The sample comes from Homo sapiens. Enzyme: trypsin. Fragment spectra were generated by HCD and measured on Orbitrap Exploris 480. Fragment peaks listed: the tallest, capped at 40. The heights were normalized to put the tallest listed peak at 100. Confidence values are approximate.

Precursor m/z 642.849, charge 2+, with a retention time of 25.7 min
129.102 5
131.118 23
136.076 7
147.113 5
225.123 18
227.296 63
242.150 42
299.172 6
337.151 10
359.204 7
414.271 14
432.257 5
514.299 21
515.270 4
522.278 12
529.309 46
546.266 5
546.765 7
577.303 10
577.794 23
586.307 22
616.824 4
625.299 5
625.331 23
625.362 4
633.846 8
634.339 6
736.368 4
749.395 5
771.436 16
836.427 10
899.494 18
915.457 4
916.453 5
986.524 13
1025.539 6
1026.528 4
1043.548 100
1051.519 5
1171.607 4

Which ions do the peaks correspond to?
ion	m/z
y1-H2O	129.102
y1	147.113
b2-NH3	225.123
b2	242.150
b3	299.172
y3	432.257
y9^2	522.278
y4	529.309
y10-H2O^2	577.303
y10-NH3^2	577.794
y10^2	586.307
b6-H2O	625.299
y5-NH3	625.362
precursor-H2O^2	633.846
precursor-NH3^2	634.339
y6	771.436
y7	899.494
y8	986.524
y9-H2O	1025.539
y9-NH3	1026.528
y9	1043.548
y10	1171.607

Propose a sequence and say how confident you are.
LQGSQELPREK
Confidence: very strong, 99%

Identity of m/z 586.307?
Ion y10^2 is the peak at m/z 586.307: the last 10 residues (QGSQELPREK), charge 2+.

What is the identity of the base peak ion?
Peak m/z 1043.548 -> y9: the last 9 residues (GSQELPREK), charge 1+.